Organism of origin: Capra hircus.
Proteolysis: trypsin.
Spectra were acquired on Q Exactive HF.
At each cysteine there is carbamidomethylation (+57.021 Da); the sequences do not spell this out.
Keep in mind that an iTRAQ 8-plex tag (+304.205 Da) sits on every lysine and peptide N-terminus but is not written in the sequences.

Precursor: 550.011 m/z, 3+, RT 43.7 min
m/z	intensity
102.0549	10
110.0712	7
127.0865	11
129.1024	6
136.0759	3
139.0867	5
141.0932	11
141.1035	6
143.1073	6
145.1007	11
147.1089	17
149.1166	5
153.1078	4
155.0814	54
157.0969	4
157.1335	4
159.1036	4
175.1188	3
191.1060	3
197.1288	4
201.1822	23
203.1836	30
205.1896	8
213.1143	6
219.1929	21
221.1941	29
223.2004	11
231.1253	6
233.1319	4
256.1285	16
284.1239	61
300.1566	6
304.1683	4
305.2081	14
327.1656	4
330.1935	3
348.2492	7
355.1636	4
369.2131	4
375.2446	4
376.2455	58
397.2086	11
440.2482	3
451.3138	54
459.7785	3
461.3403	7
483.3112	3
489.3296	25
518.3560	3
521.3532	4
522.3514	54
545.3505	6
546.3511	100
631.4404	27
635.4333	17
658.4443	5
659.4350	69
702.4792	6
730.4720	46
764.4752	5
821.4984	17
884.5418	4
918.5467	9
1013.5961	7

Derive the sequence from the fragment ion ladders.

Precursor at m/z 550.011 and 3+, hence neutral mass 1647.011 Da.

The y series is read from the C-terminus and starts from water plus a proton (19.018):
y1 451.3138: +432.2960 = K(+304.21)
y2 522.3514: +71.0376 = A
y3 635.4333: +113.0819 = L/I
y4 764.4752: +129.0419 = E
y5 821.4984: +57.0232 = G
y6 918.5467: +97.0483 = P
Remainder from the last y ion to MH+: 729.47 = a stretch that the mass alone does not identify

b series (read from the N-terminus; start 1.007, a proton):
b1 376.2455: +375.2382 = A with the terminal +304.21
b2 489.3296: +113.0841 = L/I
b3 546.3511: +57.0215 = G
b4 659.4350: +113.0839 = L/I
b5 730.4720: +71.0370 = A
b7 884.5418: +154.0698 = a gap, perhaps G + P

The match is the peptide ALGLAPGELAK. Its calculated mass is 1647.018 Da. The steps do not tell L from I, so the letters chosen there are not shown by the ladders.

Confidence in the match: 99%
Peak labels:
  546.35 b_3
  659.44 b_4
  284.12 internal PGE
  376.25 b_1
  522.35 y_2
  451.31 y_1
  155.08 internal PG
  730.47 b_5
  631.44 a_4
  489.33 b_2
  821.50 y_5
  635.43 y_3
  305.21 whole tag
  127.09 internal PG-CO
  102.05 immonium E
  918.55 y_6
  461.34 a_2
  348.25 a_1
  702.48 a_5
  764.48 y_4
  884.54 b_7
  459.78 y_6++
  518.36 a_3